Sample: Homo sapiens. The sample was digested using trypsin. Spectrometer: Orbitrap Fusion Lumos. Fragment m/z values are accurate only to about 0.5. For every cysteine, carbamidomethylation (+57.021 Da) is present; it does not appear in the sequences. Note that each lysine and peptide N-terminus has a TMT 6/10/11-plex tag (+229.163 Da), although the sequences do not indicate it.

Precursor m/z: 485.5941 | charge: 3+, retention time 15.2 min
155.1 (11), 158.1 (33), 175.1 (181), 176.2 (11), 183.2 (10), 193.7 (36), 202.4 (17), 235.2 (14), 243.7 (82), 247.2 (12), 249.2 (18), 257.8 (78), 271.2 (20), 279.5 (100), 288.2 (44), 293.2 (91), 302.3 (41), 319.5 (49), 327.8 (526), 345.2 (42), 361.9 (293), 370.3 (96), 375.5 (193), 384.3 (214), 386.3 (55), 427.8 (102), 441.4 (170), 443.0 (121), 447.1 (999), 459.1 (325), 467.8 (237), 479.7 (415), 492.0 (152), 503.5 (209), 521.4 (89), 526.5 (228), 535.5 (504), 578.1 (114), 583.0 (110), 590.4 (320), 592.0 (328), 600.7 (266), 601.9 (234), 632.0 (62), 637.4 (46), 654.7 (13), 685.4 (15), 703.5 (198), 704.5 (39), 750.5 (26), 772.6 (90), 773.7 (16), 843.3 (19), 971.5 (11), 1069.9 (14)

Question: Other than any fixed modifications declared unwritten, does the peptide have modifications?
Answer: The answer is yes: phosphorylation on S4.

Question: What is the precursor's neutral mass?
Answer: In daltons, 1453.760, from (m/z − 1.00728) × 3.

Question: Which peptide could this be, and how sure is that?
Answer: RQAS(+79.97)LSQSIR [99%]

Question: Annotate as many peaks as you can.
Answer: y1-NH3 (158.1); y1 (175.1); b1^2 (193.7); b2^2 (257.8); y2-NH3 (271.2); y2 (288.2); b3^2 (293.2); b4-H3PO4^2 (327.8); y3 (375.5); b5-H3PO4^2 (384.3); b1 (386.3); b6-H3PO4^2 (427.8); b6-H2O^2 (467.8); parent-H2O^3 (479.7); b7-H3PO4^2 (492.0); y4 (503.5); y9-H2O^2 (526.5); y9^2 or b8-H3PO4^2 (535.5); y5 (590.4); b9-H3PO4^2 (592.0); b9-H2O^2 (632.0); y6 (703.5); y6 13C (704.5); y7-H3PO4 (772.6); y7-H3PO4 13C (773.7); y9-H3PO4 (971.5)